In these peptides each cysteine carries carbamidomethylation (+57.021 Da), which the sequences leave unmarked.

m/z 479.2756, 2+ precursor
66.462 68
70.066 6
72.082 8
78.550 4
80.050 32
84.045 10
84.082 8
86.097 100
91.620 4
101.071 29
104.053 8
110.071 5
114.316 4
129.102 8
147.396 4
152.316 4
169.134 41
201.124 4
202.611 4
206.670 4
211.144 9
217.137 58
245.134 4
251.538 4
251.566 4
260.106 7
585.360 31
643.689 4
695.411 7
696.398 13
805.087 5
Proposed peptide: IMQPLVEK [strong, 90%]
Monoisotopic mass: 956.5365 Da | Intensity explained: 61% | Bond coverage: 2 of 7 | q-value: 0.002 | Protein: Putative glyceraldehyde-3-phosphate dehydrogenase, phosphorylating (gap, A0A060HNE8) | Position in protein: 184-191 | Protein's organism: Nitrososphaera viennensis | Observed mass: 956.537 Da
Marked peaks: 70.066 = Imm-P | 72.082 = Imm-V | 84.045 = Imm-E-18 | 84.082 = Imm-K-17 | 86.097 = Imm-L/I | 101.071 = Imm-Q | 104.053 = Imm-M | 129.102 = y(1)-18 | 211.144 = PL internal | 217.137 = a(2) | 245.134 = b(2) | 260.106 = MQ internal | 585.360 = y(5) | 695.411 = y(6)-18 | 696.398 = y(6)-17

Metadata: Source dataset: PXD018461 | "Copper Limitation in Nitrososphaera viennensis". Organism(s): Nitrososphaera viennensis EN76. Sample conditions: strain: EN76; material: cells; treatment: copper limitation (TETA chelator); time: 13 days; extract: TRIzol protein extract. Digestion: trypsin. Acquired on Q Exactive Plus. Fragment m/z values are singly charged equivalents where a charge could be assigned, and as recorded otherwise.